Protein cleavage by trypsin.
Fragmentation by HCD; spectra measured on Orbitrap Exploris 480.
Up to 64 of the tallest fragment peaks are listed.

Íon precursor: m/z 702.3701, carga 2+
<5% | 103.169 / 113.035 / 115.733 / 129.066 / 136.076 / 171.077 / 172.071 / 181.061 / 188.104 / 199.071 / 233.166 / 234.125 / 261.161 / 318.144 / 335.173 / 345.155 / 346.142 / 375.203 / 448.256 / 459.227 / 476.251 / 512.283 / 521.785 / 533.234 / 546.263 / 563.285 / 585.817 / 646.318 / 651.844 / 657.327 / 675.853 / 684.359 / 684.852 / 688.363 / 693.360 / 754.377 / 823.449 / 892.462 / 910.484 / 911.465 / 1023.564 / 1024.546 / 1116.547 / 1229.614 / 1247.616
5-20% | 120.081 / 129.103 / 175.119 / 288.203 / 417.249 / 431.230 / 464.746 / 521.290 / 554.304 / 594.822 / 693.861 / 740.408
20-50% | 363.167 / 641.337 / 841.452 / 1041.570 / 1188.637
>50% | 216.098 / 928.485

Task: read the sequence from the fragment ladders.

The precursor is at m/z 702.3701, its charge is 2+, and its neutral mass is 1402.726 Da.

Reading the y ions from the C-terminus, with water plus a proton (19.018) as the start:
y1 175.119: +156.101 = R
y2 288.203: +113.084 = L/I
y3 417.249: +129.046 = E
y4 554.304: +137.055 = H
y5 641.337: +87.033 = S
y6 740.408: +99.071 = V
y7 841.452: +101.044 = T
y8 928.485: +87.033 = S
y9 1041.570: +113.085 = L/I
y10 1188.637: +147.067 = F
Intact peptide (MH+) less the final y ion: 215.10 = a gap that could be N + T, or Q + S

Here is the b series, read from the N-terminus and starting from a proton (1.007):
b2 216.098: +215.091 = a gap that could be N + T, or Q + S
b3 363.167: +147.069 = F
b4 476.251: +113.084 = L/I
b5 563.285: +87.034 = S
b ion 1229.614: +666.329 = an unread stretch
Delta mass, final b ion to full peptide (MH+ minus water): 156.11 = R

Putting the steps together: [215.091]FLSTVSHELR. This is not a full sequence. Read L as L or I.

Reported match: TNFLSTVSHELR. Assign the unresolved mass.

TN weighs 215.091, for the gap of 215.091.
Whole peptide: calculated 1402.720 Da, measured 1402.726.

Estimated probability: 99%
Peak identities: 120.08 [F immonium], 175.12 [y(1)], 188.10 [a(2)], 199.07 [b(2)-NH3], 216.10 [b(2)], 233.17 [int. FL-CO], 261.16 [int. FL], 288.20 [y(2)], 335.17 [a(3)], 345.16 [b(3)-H2O], 346.14 [b(3)-NH3], 363.17 [b(3)], 375.20 [int. NFL], 417.25 [y(3)], 448.26 [a(4)], 459.23 [b(4)-NH3], 464.75 [y(8)²⁺], 476.25 [b(4)], 512.28 [y(9)-H2O²⁺], 521.29 [y(9)²⁺], 554.30 [y(4)], 563.29 [b(5)], 585.82 [y(10)-H2O²⁺], 594.82 [y(10)²⁺], 641.34 [y(5)], 646.32 [b(6)-H2O], 651.84 [y(11)²⁺], 693.36 [parent-H2O²⁺], 693.86 [parent-NH3²⁺], 740.41 [y(6)], 823.45 [y(7)-H2O], 841.45 [y(7)], 911.47 [y(8)-NH3], 928.49 [y(8)], 1023.56 [y(9)-H2O], 1024.55 [y(9)-NH3], 1041.57 [y(9)], 1188.64 [y(10)], 1229.61 [b(11)]